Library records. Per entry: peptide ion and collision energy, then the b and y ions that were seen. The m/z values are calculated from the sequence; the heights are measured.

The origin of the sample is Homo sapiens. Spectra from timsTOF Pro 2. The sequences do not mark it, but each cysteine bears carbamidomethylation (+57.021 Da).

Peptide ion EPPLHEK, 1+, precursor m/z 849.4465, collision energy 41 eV
324.155 (29) b3+
526.298 (23) y4+
574.298 (36) b5+
623.351 (100) y5+
703.341 (10) b6+

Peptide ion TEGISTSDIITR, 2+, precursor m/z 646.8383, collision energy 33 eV
231.098 (60) b2+
276.167 (68) y2+
288.119 (59) b3+
389.251 (12) y3+
401.203 (28) b4+
502.335 (54) y4+
617.362 (26) y5+
704.394 (59) y6+
805.441 (33) y7+
892.473 (100) y8+
1005.557 (57) y9+
1062.579 (40) y10+

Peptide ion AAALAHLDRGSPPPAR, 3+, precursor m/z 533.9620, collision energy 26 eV
341.188 (47) y7++
398.240 (85) b5+
460.259 (45) b9++
488.770 (100) b10++
537.314 (15) y5+
624.346 (14) y6+
637.342 (46) y12++
919.511 (92) b9+
976.532 (60) b10+

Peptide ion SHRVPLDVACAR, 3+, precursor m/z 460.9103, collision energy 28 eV
239.116 (6) y4++
240.638 (44) b4++
246.156 (54) y2+
289.164 (54) b5++
345.706 (20) b6++
346.163 (8) y6++
381.199 (27) b3+
403.219 (45) b7++
406.187 (46) y3+
477.224 (87) y4+
480.268 (100) b4+
576.292 (35) y5+
577.320 (18) b5+
578.816 (45) y10++
690.405 (20) b6+
691.319 (49) y6+
804.403 (7) y7+
805.432 (32) b7+
901.456 (6) y8+
904.500 (6) b8+
975.537 (6) b9+

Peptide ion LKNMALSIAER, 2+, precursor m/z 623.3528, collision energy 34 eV
356.229 (43) b3+
375.199 (17) y3+
487.270 (22) b4+
488.283 (100) y4+
558.307 (59) b5+
575.315 (45) y5+
688.399 (40) y6+
759.436 (31) y7+
871.507 (43) b8+
890.476 (7) y8+
1004.519 (65) y9+
1132.614 (7) y10+

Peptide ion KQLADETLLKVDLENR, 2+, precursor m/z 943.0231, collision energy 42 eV
418.204 (39) y3+
441.282 (50) b4+
531.289 (98) y4+
556.309 (60) b5+
646.315 (37) y5+
685.352 (77) b6+
873.479 (34) y7+
1012.567 (65) b9+
1099.647 (55) y9+
1200.695 (37) y10+
1239.731 (100) b11+
1329.737 (34) y11+
1444.764 (18) y12+
1628.885 (34) y14+

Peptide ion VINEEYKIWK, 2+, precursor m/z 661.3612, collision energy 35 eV
213.160 (51) b2+
327.203 (97) b3+
333.192 (40) y2+
446.276 (33) y3+
456.245 (44) b4+
574.371 (17) y4+
585.288 (29) b5+
737.434 (14) y5+
866.477 (30) y6+
989.530 (100) b8+
995.520 (61) y7+
1109.563 (66) y8+
1222.647 (31) y9+

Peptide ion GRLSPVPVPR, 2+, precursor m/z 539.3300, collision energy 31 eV
214.130 (24) b2+
272.172 (80) y2+
327.214 (28) b3+
371.240 (48) y3+
414.246 (9) b4+
468.293 (67) y4+
567.361 (22) y5+
610.367 (100) b6+
664.414 (50) y6+
707.420 (19) b7+
751.446 (80) y7+
806.488 (70) b8+
864.530 (53) y8+

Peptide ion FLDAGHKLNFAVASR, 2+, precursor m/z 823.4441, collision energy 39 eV
261.160 (54) b2+
262.151 (18) y2+
333.188 (93) y3+
447.224 (25) b4+
503.294 (45) y5+
504.245 (55) b5+
641.304 (50) b6+
650.362 (38) y6+
764.405 (100) y7+
769.399 (45) b7+
877.489 (18) y8+
882.483 (86) b8+
996.526 (43) b9+
1005.584 (50) y9+
1142.643 (75) y10+
1199.664 (43) y11+
1214.632 (20) b11+
1270.702 (41) y12+
1385.728 (38) y13+

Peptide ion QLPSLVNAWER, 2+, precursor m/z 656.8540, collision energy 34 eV
242.150 (100) b2+
304.162 (42) y2+
339.203 (10) b3+
490.241 (61) y3+
561.278 (62) y4+
675.321 (53) y5+
1138.589 (10) b10+

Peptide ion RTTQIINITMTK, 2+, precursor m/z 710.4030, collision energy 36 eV
379.201 (49) y3+
487.262 (30) b4+
593.333 (27) y5+
600.346 (100) b5+
827.473 (14) b7+
940.557 (37) b8+
1273.693 (30) b11+

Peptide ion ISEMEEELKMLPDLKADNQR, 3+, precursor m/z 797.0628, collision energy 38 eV
330.166 (65) b3+
366.193 (29) y6++
417.220 (12) y3+
422.735 (72) y7++
461.206 (55) b4+
480.249 (28) y8++
528.775 (41) y9++
532.247 (40) y4+
585.317 (65) y10++
590.249 (72) b5+
603.284 (66) y5+
650.838 (79) y11++
714.885 (78) y12++
719.292 (38) b6+
731.379 (26) y6+
771.427 (12) y13++
844.464 (12) y7+
893.952 (27) b15++
900.470 (100) y15++
929.470 (61) b16++
961.418 (28) b8+
964.991 (96) y16++
1030.511 (66) y17++
1056.543 (76) y9+
1089.513 (35) b9+
1095.032 (35) y18++
1138.548 (55) y19++
1169.627 (38) y10+
1220.554 (12) b10+
1300.668 (12) y11+
1333.638 (26) b11+
1428.763 (48) y12+
1541.847 (44) y13+